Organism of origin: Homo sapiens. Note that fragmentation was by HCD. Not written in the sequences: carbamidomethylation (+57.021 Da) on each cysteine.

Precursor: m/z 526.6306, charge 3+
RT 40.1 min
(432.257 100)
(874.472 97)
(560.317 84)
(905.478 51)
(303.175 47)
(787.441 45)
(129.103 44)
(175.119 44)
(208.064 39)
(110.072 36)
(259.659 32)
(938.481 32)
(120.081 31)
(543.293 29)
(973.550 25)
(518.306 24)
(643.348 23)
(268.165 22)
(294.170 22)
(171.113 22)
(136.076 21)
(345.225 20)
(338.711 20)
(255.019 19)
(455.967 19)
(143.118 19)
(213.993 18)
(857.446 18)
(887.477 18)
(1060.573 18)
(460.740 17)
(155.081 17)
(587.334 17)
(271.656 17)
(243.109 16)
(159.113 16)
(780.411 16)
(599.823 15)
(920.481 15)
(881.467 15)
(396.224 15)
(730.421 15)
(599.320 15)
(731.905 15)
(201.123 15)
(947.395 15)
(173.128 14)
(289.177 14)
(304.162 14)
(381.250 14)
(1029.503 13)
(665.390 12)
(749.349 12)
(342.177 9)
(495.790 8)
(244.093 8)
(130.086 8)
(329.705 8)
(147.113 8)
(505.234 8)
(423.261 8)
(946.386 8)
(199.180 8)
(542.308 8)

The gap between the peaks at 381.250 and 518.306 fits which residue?
Observed difference: 137.056. Matching residue: histidine (H). Residue mass: 137.059.

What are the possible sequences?
PGILHSVSGGLQSAVR
Chance of being right: 0.99

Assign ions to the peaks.
y1 (175.119), y3 (345.225), y4 (432.257), y5 (560.317), y7 (730.421), y8 (787.441), y9 (874.472), y10 (973.550), y11 (1060.573), y12++ (599.320), b2 (155.081), b3 (268.165), b4 (381.250), b5 (518.306), b5++ (259.659), b6++ (303.175), b8++ (396.224), b10 (905.478), y5-H2O (542.308), y5-NH3 (543.293), y5-H2O++ (271.656), y9-NH3 (857.446), y15-H2O++ (731.905), b6-H2O (587.334), b6-H2O++ (294.170), b10-H2O (887.477), internal GI-CO (143.118), internal GI (171.113), immonium H (110.072), y12++ isotope (599.823)

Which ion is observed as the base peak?
mz=432.257; ion=y4; description=the last 4 residues (SAVR), charge 1+

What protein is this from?
Proto-oncogene Wnt-1 (WNT1, P04628), residues 76 to 91.